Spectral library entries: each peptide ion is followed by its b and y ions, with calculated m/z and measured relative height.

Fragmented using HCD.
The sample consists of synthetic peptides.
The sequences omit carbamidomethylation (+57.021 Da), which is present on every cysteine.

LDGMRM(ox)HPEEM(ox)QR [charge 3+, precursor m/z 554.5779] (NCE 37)
* [175.119]=291 [y1]
* [229.118]=134 [b2]
* [303.178]=130 [y2]
* [403.179]=1000 [y6(2+)]
* [429.191]=89 [b7(2+)]
* [450.213]=142 [y3]
* [542.239]=76 [b9(2+)]
* [573.281]=178 [b5]
* [579.255]=254 [y4]
* [708.298]=479 [y5]
* [717.308]=80 [y11(2+)]
* [805.351]=399 [y6]
* [857.376]=320 [b7]

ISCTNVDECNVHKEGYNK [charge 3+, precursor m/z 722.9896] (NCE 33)
* [147.113]=225 [y1]
* [201.123]=587 [b2]
* [261.156]=536 [y2]
* [361.154]=138 [b3]
* [424.219]=144 [y3]
* [438.222]=130 [y7(2+)]
* [481.241]=475 [y4]
* [610.283]=512 [y5]
* [624.793]=140 [y10(2+)]
* [675.313]=89 [b6]
* [689.314]=516 [y11(2+)]
* [738.378]=645 [y6]
* [746.828]=957 [y12(2+)]
* [796.362]=568 [y13(2+)]
* [853.384]=583 [y14(2+)]
* [875.437]=1000 [y7]
* [903.907]=954 [y15(2+)]
* [974.505]=123 [y8]
* [983.923]=416 [y16(2+)]
* [1027.439]=728 [y17(2+)]
* [1088.548]=270 [y9]
* [1248.579]=225 [y10]
* [1377.622]=251 [y11]
* [1492.649]=406 [y12]

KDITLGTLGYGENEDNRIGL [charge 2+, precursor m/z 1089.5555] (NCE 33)
* [132.102]=14 [y1]
* [244.129]=698 [b2]
* [302.207]=19 [y3]
* [357.213]=501 [b3]
* [458.261]=138 [b4]
* [571.345]=116 [b5]
* [572.352]=1000 [y5]
* [628.366]=59 [b6]
* [687.378]=120 [y6]
* [729.414]=59 [b7]
* [816.421]=47 [y7]
* [842.498]=24 [b8]
* [930.464]=138 [y8]
* [1059.506]=26 [y9]

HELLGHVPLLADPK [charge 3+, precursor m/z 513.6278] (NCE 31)
* [147.113]=93 [y1]
* [244.166]=1000 [y2]
* [267.109]=107 [b2]
* [344.182]=815 [b6(2+)]
* [359.193]=19 [y3]
* [377.229]=83 [y7(2+)]
* [380.193]=21 [b3]
* [393.716]=214 [b7(2+)]
* [430.230]=29 [y4]
* [442.243]=60 [b8(2+)]
* [493.277]=38 [b4]
* [498.785]=170 [b9(2+)]
* [523.803]=6 [y10(2+)]
* [543.314]=51 [y5]
* [550.298]=192 [b5]
* [555.327]=75 [b10(2+)]
* [590.846]=35 [b11(2+)]
* [636.887]=14 [y12(2+)]
* [648.359]=278 [b12(2+)]
* [656.398]=30 [y6]
* [687.357]=266 [b6]
* [701.409]=10 [y13(2+)]
* [753.451]=491 [y7]
* [786.426]=254 [b7]
* [852.519]=18 [y8]
* [996.562]=11 [b9]
* [1159.683]=10 [y11]

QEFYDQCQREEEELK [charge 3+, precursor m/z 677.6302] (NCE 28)
* [147.113]=394 [y1]
* [258.108]=162 [b2]
* [260.197]=375 [y2]
* [405.177]=70 [b3]
* [466.738]=59 [y7(2+)]
* [518.282]=44 [y4]
* [530.767]=69 [y8(2+)]
* [610.782]=120 [y9(2+)]
* [674.812]=499 [y10(2+)]
* [732.325]=1000 [y11(2+)]
* [813.857]=867 [y12(2+)]
* [887.391]=751 [y13(2+)]
* [942.889]=45 [b14(2+)]
* [951.912]=100 [y14(2+)]

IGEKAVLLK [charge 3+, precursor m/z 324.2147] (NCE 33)
* [147.113]=1000 [y1]
* [171.113]=248 [b2]
* [260.197]=571 [y2]
* [336.244]=25 [y6(2+)]
* [373.281]=285 [y3]
* [428.250]=99 [b4]
* [429.276]=27 [y8(2+)]
* [472.349]=116 [y4]
* [499.287]=158 [b5]
* [543.386]=328 [y5]
* [598.356]=197 [b6]
* [671.481]=118 [y6]

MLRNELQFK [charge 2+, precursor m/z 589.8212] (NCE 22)
* [147.113]=424 [y1]
* [294.181]=834 [y2]
* [401.233]=44 [b3]
* [422.240]=143 [y3]
* [443.234]=240 [b7(2+)]
* [516.768]=187 [b8(2+)]
* [535.324]=301 [y4]
* [644.318]=371 [b5]
* [757.403]=302 [b6]
* [778.409]=55 [y6]
* [885.461]=1000 [b7]
* [1032.530]=553 [b8]

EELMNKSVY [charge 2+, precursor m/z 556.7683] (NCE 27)
* [182.081]=1000 [y1]
* [259.092]=148 [b2]
* [281.150]=62 [y2]
* [372.177]=35 [b3]
* [496.277]=64 [y4]
* [610.320]=178 [y5]
* [741.360]=217 [y6]
* [832.387]=56 [b7]
* [854.444]=119 [y7]
* [931.455]=241 [b8]

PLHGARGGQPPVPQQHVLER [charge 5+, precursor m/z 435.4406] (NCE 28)
* [175.119]=33 [y1]
* [211.144]=12 [b2]
* [292.160]=45 [b9(3+)]
* [304.162]=12 [y2]
* [324.510]=10 [b10(3+)]
* [327.190]=7 [y5(2+)]
* [336.186]=47 [y8(3+)]
* [348.203]=12 [b3]
* [356.861]=2 [b11(3+)]
* [373.706]=11 [b8(2+)]
* [391.219]=3 [y6(2+)]
* [417.246]=54 [y3]
* [433.910]=23 [y11(3+)]
* [437.736]=1000 [b9(2+)]
* [455.249]=11 [y7(2+)]
* [486.262]=155 [b10(2+)]
* [503.775]=489 [y8(2+)]
* [516.314]=48 [y4]
* [534.789]=22 [b11(2+)]
* [553.294]=19 [b16(3+)]
* [553.309]=19 [y9(2+)]
* [601.836]=12 [y10(2+)]
* [653.373]=79 [y5]
* [746.406]=4 [b8]
* [781.432]=98 [y6]
* [874.464]=30 [b9]
* [909.490]=29 [y7]
* [1006.543]=18 [y8]

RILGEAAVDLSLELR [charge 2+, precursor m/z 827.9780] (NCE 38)
* [175.119]=592 [y1]
* [270.192]=47 [b2]
* [288.203]=778 [y2]
* [356.211]=57 [b7(2+)]
* [383.277]=37 [b3]
* [405.745]=37 [b8(2+)]
* [417.246]=47 [y3]
* [440.298]=26 [b4]
* [463.259]=61 [b9(2+)]
* [519.801]=26 [b10(2+)]
* [530.330]=42 [y4]
* [563.317]=47 [b11(2+)]
* [569.341]=158 [b5]
* [617.362]=53 [y5]
* [640.378]=92 [b6]
* [711.415]=178 [b7]
* [730.446]=830 [y6]
* [810.483]=176 [b8]
* [845.473]=98 [y7]
* [925.510]=1000 [b9]
* [944.541]=78 [y8]
* [1015.578]=107 [y9]
* [1038.594]=66 [b10]
* [1086.615]=193 [y10]
* [1125.626]=154 [b11]
* [1215.658]=40 [y11]
* [1238.710]=73 [b12]
* [1272.679]=160 [y12]
* [1367.753]=305 [b13]
* [1385.763]=240 [y13]
* [1480.837]=43 [b14]
* [1498.848]=160 [y14]

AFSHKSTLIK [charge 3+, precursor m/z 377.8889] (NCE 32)
* [147.113]=1000 [y1]
* [187.144]=50 [y3(2+)]
* [219.113]=147 [b2]
* [260.197]=365 [y2]
* [345.231]=10 [y6(2+)]
* [373.281]=83 [y3]
* [413.761]=526 [y7(2+)]
* [436.735]=19 [b8(2+)]
* [443.204]=38 [b4]
* [457.277]=480 [y8(2+)]
* [474.329]=82 [y4]
* [530.811]=147 [y9(2+)]
* [561.361]=322 [y5]
* [571.299]=31 [b5]
* [689.456]=450 [y6]
* [759.378]=19 [b7]
* [826.515]=47 [y7]
* [872.462]=11 [b8]
* [913.547]=13 [y8]